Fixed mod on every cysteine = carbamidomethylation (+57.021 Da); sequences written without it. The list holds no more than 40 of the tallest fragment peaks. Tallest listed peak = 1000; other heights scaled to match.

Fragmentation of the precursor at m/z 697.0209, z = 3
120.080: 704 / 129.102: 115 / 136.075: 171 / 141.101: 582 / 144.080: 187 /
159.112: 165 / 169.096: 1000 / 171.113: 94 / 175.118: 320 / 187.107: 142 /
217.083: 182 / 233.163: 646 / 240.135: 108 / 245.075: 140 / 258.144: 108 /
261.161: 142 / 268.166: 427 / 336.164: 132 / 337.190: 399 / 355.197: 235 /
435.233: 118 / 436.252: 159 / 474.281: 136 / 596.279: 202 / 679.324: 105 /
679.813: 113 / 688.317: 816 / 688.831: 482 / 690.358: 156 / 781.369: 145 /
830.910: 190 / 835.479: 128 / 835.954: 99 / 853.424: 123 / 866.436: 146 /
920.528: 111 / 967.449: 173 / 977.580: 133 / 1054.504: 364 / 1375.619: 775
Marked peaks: 175.118 (y1 +R), 474.281 (y3 +WL), 690.358 (y5 +SE), 853.424 (y6 +Y), 967.449 (y7 +N), 1054.504 (y8 +S), 596.279 (y9 2+ +H), 1375.619 (y11 +PS), 688.317 (y11 2+), 781.369 (y13 2+ +SV), 830.910 (y14 2+ +V), 866.436 (y15 2+ +A), 261.161 (b2 +LF), 679.324 (y11-H2O 2+), 679.813 (y11-NH3 2+), 233.163 (a2), 141.101 (int. PA-CO), 159.112 (int. VS-CO), 169.096 (int. PA), 171.113 (int. AV), 187.107 (int. VS), 217.083 (int. SE), 240.135 (int. AVS-H2O), 258.144 (int. AVS), 268.166 (int. PAV), 355.197 (int. PAVS), 120.080 (immonium F), 136.075 (immonium Y)
Candidate peptides: {"LFPAVSVPSHSNYSEWLR": 0.99}
PTMs: none; Molecular formula: C97H141N25O27; Calculated monoisotopic mass: 2088.0429 Da; Precursor error: -1.0 ppm; Explained intensity: 79%; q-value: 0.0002

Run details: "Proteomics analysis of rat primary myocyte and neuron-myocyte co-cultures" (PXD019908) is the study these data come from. organism=Rattus norvegicus. Conditions of this sample: material: neonatal cardiomyocyte and sympathetic neuron co-culture cells; treatment: co-culture with sympathetic stellate neurons. The protein sample was treated with trypsin for digestion. MS used: Q Exactive.